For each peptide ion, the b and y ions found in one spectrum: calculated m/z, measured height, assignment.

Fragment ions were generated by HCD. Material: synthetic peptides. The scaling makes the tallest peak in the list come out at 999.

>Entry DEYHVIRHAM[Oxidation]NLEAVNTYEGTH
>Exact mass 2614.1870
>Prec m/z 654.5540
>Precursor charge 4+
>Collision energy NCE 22
m/z,INTENSITY,label
156.077,119,y1
245.077,26,b2
303.630,60,y5 2+
314.146,95,y3
354.153,52,y6 2+
411.175,96,y7 2+
443.188,213,y4
460.709,32,y8 2+
499.242,44,b12 3+
542.256,175,b13 3+
565.935,250,b14 3+
598.958,35,b15 3+
606.252,312,y5
634.796,35,b10 2+
636.972,72,b16 3+
644.267,24,b5
670.655,190,b17 3+
691.817,43,b11 2+
707.299,198,y6
748.359,69,b12 2+
812.880,279,b13 2+
821.342,254,y7
848.399,999,b14 2+
897.933,408,b15 2+
954.955,200,b16 2+
1005.479,45,b17 2+

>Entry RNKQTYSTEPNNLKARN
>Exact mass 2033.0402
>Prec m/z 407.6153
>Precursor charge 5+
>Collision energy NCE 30
m/z,INTENSITY,label
133.061,80,y1
239.145,24,y6 3+
271.151,40,b2
289.162,35,y2
309.510,115,y8 3+
314.680,50,b5 2+
360.199,201,y3
396.212,67,b6 2+
399.246,52,b3
415.236,135,y7 2+
439.728,30,b7 2+
463.762,999,y8 2+
488.294,212,y4
490.251,24,b8 2+
527.305,51,b4
601.378,101,y5
628.353,42,b5
715.421,148,y6
791.416,17,b6
829.464,100,y7

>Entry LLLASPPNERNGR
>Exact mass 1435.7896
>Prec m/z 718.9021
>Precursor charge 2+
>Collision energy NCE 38
m/z,INTENSITY,label
175.119,673,y1
227.175,999,b2
340.259,162,b3
346.183,119,y3
470.241,465,y8 2+
513.757,103,y9 2+
549.276,82,y10 2+
605.818,288,y11 2+
662.360,113,y12 2+
939.476,321,y8
1026.508,109,y9

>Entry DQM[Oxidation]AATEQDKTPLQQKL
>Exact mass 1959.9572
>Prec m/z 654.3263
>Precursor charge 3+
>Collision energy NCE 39
m/z,INTENSITY,label
132.102,80,y1
244.093,999,b2
260.197,553,y2
363.729,58,y6 2+
388.255,109,y3
391.128,310,b3
462.165,42,b4
516.314,93,y4
629.398,35,y5
714.888,25,y12 2+
726.451,483,y6
750.407,35,y13 2+
923.472,73,y16 2+
955.594,53,y8
1070.620,53,y9
1198.679,31,y10
1428.769,30,y12

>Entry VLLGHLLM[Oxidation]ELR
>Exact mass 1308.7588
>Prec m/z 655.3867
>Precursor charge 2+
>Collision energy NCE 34
m/z,INTENSITY,label
175.119,236,y1
213.160,999,b2
288.203,548,y2
326.244,57,b3
383.265,52,b4
417.246,82,y3
464.258,684,y7 2+
492.768,573,y8 2+
520.324,276,b5
549.310,721,y9 2+
564.281,179,y4
605.852,338,y10 2+
633.408,201,b6
677.365,619,y5
746.492,61,b7
790.449,663,y6
893.528,48,b8
927.508,214,y7
984.530,664,y8
1022.570,82,b9
1097.614,440,y9
1135.654,19,b10
1210.698,35,y10

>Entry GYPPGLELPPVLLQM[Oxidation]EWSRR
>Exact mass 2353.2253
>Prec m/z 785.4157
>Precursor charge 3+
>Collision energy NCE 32
m/z,INTENSITY,label
175.119,93,y1
221.092,76,b2
302.669,72,y4 2+
318.145,89,b3
585.303,13,b6
604.331,17,y4
715.882,16,y11 2+
764.409,735,y12 2+
820.951,306,y13 2+
885.472,341,y14 2+
942.014,143,y15 2+
970.525,417,y16 2+
1019.051,999,y17 2+
1067.578,108,y18 2+

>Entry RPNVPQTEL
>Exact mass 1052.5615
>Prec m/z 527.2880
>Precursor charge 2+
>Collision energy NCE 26
m/z,INTENSITY,label
132.102,195,y1
254.161,63,b2
261.145,107,y2
282.666,26,b5 2+
346.696,98,b6 2+
362.192,175,y3
368.204,22,b3
397.219,205,b7 2+
461.741,274,b8 2+
467.272,999,b4
564.325,26,b5
587.304,400,y5
692.384,645,b6
793.432,534,b7
922.474,463,b8

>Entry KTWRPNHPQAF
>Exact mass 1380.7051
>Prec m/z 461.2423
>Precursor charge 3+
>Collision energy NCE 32
m/z,INTENSITY,label
166.086,793,y1
237.123,155,y2
460.746,999,b7 2+
462.235,70,y4
509.272,134,b8 2+
573.302,217,b9 2+
576.789,33,y9 2+
608.820,50,b10 2+
783.426,34,b6
920.485,113,b7